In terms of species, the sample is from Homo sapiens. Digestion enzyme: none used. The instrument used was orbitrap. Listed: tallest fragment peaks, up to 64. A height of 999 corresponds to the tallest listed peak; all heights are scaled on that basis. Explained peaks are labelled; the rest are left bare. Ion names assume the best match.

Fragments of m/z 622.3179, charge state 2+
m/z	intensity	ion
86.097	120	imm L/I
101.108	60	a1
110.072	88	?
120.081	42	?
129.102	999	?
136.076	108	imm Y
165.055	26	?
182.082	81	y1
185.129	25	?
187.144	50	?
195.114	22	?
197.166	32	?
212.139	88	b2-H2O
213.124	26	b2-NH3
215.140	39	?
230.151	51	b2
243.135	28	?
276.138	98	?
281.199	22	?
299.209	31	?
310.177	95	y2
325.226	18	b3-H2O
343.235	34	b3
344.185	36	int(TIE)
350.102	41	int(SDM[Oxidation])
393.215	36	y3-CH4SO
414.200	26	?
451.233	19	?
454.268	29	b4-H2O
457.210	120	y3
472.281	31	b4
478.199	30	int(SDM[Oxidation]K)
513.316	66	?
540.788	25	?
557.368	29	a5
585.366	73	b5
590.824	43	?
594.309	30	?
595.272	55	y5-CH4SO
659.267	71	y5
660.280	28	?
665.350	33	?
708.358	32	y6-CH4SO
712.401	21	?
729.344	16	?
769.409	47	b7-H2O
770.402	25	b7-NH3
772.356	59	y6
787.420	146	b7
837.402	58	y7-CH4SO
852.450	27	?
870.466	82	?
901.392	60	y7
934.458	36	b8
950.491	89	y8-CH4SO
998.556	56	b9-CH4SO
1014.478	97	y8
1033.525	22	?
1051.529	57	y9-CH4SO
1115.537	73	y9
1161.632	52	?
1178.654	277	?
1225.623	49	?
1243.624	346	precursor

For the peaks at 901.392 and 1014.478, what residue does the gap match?
Gap 113.086: leucine or isoleucine (L/I), residue mass 113.084.

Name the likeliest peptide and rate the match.
KTIEISDM[Oxidation]KY
Est. probability: 99%
Next best: none

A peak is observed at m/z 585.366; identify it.
You are looking at b5 at m/z 585.366, which corresponds to the first 5 residues (KTIEI), charge 1+.

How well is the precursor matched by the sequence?
Calc. m/z 622.3156, error +3.7 ppm.